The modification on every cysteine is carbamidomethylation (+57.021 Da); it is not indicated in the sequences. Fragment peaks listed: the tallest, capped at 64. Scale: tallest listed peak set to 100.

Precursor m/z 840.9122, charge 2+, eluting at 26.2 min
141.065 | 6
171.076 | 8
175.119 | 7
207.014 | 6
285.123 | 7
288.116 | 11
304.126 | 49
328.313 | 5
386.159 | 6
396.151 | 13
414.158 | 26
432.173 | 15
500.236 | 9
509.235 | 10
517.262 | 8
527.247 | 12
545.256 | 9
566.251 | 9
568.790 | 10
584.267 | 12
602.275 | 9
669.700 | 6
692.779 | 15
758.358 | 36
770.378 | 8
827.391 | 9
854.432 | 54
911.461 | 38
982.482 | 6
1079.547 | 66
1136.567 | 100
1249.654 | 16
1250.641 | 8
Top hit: none found

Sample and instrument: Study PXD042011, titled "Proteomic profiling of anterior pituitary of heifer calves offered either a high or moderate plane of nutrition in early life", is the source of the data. Organism: Bos taurus. Recorded for this sample: material: anterior pituitary; time: 21 weeks of age. The enzyme used for digestion was trypsin. The instrument was Q Exactive HF, and the fragmentation method was HCD.